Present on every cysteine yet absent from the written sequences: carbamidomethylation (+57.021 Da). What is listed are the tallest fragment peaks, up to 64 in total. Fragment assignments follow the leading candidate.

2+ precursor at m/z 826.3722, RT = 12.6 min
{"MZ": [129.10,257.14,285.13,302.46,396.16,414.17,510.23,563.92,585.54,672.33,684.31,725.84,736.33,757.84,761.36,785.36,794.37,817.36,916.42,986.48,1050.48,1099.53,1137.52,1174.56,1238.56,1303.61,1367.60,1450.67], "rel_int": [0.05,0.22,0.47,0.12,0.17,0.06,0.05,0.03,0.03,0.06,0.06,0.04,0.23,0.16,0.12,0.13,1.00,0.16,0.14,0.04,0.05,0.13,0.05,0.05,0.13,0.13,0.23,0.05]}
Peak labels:
| m/z | ion |
|---|---|
| 257.14 | a2 |
| 285.13 | b2 |
| 396.16 | b3-H2O |
| 414.17 | b3 |
| 510.23 | y4 |
| 672.33 | y6-CH4SO |
| 684.31 | y12++ |
| 725.84 | y13-CH4SO++ |
| 736.33 | y6 |
| 757.84 | y13++ |
| 794.37 | parent-CH4SO++ |
| 817.36 | parent-H2O++ |
| 916.42 | b8 |
| 986.48 | y9-CH4SO |
| 1050.48 | y9 |
| 1137.52 | y10 |
| 1174.56 | y11-CH4SO |
| 1238.56 | y11 |
| 1303.61 | y12-CH4SO |
| 1367.60 | y12 |
| 1450.67 | y13-CH4SO |
Top hit: HFETSGEKPETM(ox)SR
Confidence in the match: 99%
Monoisotopic mass: 1650.7308 Da | Precursor mass error: -0.6 ppm | Intensity explained: 85% | Bond coverage: 7 of 13 | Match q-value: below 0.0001 | Protein: Minor histocompatibility antigen H13 (100116382, A0A7M7G260) | Taxon: Nasonia vitripennis | Measured neutral mass: 1650.730 Da | Order taken from the database: G6-K8, P9-E10, T11-R14

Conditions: This sample is of Nasonia vitripennis origin. Proteins were digested with trypsin. Mass spectrometer used: Q Exactive HF.